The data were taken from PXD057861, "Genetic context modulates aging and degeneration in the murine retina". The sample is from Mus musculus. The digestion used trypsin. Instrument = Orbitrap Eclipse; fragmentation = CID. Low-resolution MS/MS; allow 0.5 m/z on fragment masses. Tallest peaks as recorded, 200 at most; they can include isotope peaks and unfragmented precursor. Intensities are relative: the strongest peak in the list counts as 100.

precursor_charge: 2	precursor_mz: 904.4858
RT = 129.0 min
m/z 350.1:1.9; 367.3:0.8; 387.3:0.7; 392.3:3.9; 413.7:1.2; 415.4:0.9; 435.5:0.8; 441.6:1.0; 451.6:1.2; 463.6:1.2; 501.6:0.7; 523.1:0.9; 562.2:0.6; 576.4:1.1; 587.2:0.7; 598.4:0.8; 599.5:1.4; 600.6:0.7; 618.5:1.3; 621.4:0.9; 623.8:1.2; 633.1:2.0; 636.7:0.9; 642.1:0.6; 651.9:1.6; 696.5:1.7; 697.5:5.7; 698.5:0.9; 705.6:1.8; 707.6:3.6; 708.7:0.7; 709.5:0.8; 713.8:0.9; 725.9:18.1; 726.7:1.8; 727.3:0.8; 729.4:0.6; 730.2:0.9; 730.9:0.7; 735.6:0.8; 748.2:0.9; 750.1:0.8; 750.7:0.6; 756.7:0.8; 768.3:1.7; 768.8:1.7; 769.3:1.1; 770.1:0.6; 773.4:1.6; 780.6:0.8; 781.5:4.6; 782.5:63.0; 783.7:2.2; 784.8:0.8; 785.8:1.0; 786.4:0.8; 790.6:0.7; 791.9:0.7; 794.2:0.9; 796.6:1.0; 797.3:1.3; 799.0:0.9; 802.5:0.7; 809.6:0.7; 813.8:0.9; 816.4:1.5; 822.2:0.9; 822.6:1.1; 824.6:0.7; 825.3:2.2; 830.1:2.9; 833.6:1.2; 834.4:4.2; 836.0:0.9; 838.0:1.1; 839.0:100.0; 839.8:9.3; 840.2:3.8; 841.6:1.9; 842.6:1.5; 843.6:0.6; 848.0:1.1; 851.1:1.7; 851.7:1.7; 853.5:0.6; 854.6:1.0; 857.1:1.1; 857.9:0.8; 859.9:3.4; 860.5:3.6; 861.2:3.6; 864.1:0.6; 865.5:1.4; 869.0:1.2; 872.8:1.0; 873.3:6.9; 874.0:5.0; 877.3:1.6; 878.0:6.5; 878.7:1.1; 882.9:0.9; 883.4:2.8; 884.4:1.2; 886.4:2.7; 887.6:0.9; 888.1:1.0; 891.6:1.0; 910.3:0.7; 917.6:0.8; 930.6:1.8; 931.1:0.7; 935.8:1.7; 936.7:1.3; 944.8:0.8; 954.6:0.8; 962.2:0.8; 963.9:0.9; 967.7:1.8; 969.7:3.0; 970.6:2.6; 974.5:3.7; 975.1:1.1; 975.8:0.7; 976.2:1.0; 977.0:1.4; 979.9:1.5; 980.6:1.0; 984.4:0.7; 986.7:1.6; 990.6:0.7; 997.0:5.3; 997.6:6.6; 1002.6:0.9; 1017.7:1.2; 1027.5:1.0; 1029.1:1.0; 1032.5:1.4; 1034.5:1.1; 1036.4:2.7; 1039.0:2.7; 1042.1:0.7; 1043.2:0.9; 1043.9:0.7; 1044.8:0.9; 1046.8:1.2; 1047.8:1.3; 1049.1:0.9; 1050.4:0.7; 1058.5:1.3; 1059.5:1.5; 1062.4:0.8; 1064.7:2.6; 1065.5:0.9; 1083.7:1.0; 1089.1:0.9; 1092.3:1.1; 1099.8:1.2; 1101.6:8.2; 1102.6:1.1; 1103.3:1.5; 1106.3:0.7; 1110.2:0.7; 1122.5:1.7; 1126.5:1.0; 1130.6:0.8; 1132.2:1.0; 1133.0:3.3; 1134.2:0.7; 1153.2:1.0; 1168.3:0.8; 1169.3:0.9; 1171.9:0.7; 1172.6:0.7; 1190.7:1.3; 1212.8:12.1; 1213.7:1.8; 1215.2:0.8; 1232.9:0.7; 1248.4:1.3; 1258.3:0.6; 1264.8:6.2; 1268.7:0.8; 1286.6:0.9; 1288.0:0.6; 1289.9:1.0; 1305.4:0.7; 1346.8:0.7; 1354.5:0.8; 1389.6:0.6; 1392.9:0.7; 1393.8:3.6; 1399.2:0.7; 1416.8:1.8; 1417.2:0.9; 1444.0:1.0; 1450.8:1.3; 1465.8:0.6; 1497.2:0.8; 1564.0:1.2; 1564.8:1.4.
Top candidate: [TMTpro]-SPESEGPIYEGLIL, 90%
Modified residues: a TMTpro tag on the N-terminus | Mass error: -0.3 ppm | Bonds covered: 5 of 13 | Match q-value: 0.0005 | Species: Mus musculus | Observed mass: 1806.957 Da | Order not shown by the fragments: P2-E5, G6-I8, G11-L14
Annotated peaks:
- b_1, 392.3
- y_6, 707.6
- y_6 13C, 708.7
- b_5, 834.4
- b_6-H2O, 873.3
- y_9, 974.5
- b_8, 1101.6
- b_8 13C, 1102.6
- b_9, 1264.8
- b_10, 1393.8